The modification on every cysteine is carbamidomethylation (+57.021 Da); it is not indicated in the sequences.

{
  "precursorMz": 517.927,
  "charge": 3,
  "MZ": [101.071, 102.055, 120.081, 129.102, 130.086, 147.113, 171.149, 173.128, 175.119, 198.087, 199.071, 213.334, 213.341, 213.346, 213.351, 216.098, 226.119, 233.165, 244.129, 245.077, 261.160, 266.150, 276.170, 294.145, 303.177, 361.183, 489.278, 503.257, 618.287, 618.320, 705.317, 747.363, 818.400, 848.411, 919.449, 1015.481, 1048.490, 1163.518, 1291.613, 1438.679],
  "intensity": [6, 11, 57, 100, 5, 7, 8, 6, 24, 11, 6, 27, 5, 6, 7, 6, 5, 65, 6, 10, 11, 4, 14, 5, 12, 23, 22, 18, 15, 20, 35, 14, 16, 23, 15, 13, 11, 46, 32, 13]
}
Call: IFKDEATEEKGER - 99%
Mods: none
Molecular formula: C66H106N18O25
Bond coverage: 11 of 12
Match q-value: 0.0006
Order not fixed by the main ion series: G11-E12
Peak assignments: imm E = 102.055, imm F = 120.081, y1 = 175.119, a2 = 233.165, b4-NH3^2 = 244.129, int DE = 245.077, b2 = 261.160, int FK = 276.170, y3 = 361.183, y4 = 489.278, y5 = 618.320, y6 = 747.363, y7 = 848.411, y8 = 919.449, y9 = 1048.490, y10 = 1163.518, y11 = 1291.613, y12 = 1438.679

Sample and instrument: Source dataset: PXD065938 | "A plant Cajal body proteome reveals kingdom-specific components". This one is from Nicotiana benthamiana. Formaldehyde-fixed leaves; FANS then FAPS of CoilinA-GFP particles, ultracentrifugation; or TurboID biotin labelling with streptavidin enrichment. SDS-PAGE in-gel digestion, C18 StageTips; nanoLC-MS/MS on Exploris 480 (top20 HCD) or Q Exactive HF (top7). Conditions of this sample: material: leaf; extract: streptavidin-enriched biotinylated proteins; treatment: biotin labelling; method: Q Exactive HF, top7; pooled peak list. The protease here was trypsin. Fragment peaks have been charge-reduced to 1+ wherever their charge could be determined.